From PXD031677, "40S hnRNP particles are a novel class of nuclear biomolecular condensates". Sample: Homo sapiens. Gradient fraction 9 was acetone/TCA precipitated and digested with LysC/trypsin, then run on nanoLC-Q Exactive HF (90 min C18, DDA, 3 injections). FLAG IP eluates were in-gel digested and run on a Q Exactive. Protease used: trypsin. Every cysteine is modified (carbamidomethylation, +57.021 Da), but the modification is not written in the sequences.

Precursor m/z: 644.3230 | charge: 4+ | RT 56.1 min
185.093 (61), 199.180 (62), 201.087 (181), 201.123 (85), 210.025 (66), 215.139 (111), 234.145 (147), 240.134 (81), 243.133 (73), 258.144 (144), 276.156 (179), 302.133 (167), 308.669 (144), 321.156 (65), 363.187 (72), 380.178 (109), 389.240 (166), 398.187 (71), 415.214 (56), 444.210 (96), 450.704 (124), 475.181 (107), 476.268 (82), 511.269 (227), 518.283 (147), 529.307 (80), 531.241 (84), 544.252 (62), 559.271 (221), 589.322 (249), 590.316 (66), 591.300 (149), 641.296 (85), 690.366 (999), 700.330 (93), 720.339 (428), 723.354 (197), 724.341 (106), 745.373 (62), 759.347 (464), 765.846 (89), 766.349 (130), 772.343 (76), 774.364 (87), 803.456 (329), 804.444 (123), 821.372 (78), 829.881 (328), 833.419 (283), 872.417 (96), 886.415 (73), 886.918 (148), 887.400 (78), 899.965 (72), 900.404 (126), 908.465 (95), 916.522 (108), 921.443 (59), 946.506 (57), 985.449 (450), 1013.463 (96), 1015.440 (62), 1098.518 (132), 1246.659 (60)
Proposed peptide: AEKDSLDPSFTHAMQLLTAEIEK
Confidence: confident
Alternative assignments: none close
Mods: none
Molecular formula: C112H180N28O39S
Precursor error: -2.1 ppm
Intensity explained: 52%
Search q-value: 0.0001
Species: Homo sapiens
Specificity: one end was not made by the enzyme
Order not fixed by the main ion series: A1-E2, K3-D4, L6-D7, P8-H12, E22-K23
What each peak is:
int. PS: 185.093
b2: 201.087
int. SL: 201.123
int. LT: 215.139
int. EI: 243.133
y2-H2O: 258.144
y2: 276.156
int. TAE: 302.133
b7++: 380.178
y3: 389.240
b4: 444.210
y4: 518.283
b5: 531.241
y5: 589.322
y6: 690.366
b13++: 700.330
b7: 759.347
b14++: 765.846
b14++ isotope: 766.349
y7: 803.456
b15-NH3++: 821.372
b15++: 829.881
b16++: 886.415
b16++ isotope: 886.918
y16-NH3++: 899.965
y16++: 908.465
y8: 916.522
y11: 1246.659